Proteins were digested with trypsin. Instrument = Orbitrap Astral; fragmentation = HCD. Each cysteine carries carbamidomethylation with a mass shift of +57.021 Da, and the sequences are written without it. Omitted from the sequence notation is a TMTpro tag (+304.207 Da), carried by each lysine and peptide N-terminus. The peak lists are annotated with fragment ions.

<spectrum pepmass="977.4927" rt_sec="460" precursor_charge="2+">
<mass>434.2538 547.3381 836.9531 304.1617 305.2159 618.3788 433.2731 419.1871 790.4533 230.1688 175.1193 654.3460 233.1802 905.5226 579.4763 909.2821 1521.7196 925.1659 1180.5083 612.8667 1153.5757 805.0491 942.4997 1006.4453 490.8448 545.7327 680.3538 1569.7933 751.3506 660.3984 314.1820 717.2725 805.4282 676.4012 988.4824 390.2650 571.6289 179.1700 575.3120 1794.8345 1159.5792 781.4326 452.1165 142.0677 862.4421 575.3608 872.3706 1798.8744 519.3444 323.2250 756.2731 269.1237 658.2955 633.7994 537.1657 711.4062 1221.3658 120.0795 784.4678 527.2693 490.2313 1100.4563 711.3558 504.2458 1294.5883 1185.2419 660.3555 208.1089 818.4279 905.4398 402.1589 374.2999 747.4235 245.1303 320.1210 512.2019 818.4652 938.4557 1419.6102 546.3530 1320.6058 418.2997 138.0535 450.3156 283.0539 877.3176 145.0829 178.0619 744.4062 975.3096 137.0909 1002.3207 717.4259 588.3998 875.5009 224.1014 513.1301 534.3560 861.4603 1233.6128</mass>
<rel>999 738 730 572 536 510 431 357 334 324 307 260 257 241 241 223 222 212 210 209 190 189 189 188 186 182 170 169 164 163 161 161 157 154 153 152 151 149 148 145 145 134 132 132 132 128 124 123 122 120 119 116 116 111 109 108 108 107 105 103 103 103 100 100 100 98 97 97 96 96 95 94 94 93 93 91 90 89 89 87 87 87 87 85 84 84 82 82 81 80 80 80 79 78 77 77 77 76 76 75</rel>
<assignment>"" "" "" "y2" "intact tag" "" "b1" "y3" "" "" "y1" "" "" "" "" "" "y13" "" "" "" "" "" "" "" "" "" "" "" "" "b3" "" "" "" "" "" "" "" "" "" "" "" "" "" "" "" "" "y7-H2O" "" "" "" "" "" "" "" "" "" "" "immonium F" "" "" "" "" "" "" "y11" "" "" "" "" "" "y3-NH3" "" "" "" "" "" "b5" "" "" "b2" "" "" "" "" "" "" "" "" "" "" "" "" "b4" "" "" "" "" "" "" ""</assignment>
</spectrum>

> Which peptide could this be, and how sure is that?
QINGTVFNEIDDER
Confidence: 0.99

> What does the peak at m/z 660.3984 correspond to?
m/z: 660.3984 | Ion: b3 | Description: the first 3 residues (QIN), charge 1+

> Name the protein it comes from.
Formin-like protein 2 (FMNL2, Q96PY5), residues 638 to 651.

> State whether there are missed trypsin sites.
Count: 0.

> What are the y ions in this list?
y1, y2, y3, y11 and y13.